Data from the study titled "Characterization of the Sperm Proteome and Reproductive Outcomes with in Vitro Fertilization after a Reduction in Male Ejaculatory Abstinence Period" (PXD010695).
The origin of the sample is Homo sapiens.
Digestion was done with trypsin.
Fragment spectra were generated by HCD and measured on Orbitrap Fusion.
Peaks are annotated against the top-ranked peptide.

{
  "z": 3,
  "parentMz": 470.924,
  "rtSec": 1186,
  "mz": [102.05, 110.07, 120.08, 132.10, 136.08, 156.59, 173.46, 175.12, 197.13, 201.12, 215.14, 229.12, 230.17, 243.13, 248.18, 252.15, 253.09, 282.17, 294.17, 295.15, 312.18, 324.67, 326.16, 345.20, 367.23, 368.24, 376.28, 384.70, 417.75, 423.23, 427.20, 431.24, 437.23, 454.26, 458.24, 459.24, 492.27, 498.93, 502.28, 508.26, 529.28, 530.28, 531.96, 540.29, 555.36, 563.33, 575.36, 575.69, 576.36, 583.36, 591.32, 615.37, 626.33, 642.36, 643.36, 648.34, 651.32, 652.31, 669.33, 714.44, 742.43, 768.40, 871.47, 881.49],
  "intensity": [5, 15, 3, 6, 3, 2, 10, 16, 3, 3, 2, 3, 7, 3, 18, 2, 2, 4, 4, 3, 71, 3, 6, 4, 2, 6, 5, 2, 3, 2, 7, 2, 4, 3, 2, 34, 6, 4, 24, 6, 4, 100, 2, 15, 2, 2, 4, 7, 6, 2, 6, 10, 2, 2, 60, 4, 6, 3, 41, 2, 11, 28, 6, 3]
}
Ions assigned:
175.12 y1
312.18 y2
156.59 y2++
427.20 y3
540.29 y4
669.33 y5
768.40 y6
384.70 y6++
881.49 y7
345.20 b1
459.24 b2
530.28 b3
643.36 b4
742.43 b5
871.47 b6
294.17 y2-H2O
295.15 y2-NH3
651.32 y5-H2O
326.16 y5-H2O++
626.33 b4-NH3
431.24 a2
502.28 a3
615.37 a4
714.44 a5
201.12 internal VE-CO
215.14 internal EL-CO
229.12 internal VE
243.13 internal EL
253.09 internal DH
102.05 imm. E
110.07 imm. H
230.17 whole tag
Likeliest peptide: [TMT6plex]-DNALVELDHR
Reliability: confident
Matched intensity: 78% | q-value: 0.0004 | Protein match: Phospholipase DDHD1 (DDHD1, Q8NEL9) | Protein positions: 837-846 | Taxon: Homo sapiens | Observed mass: 1409.750 Da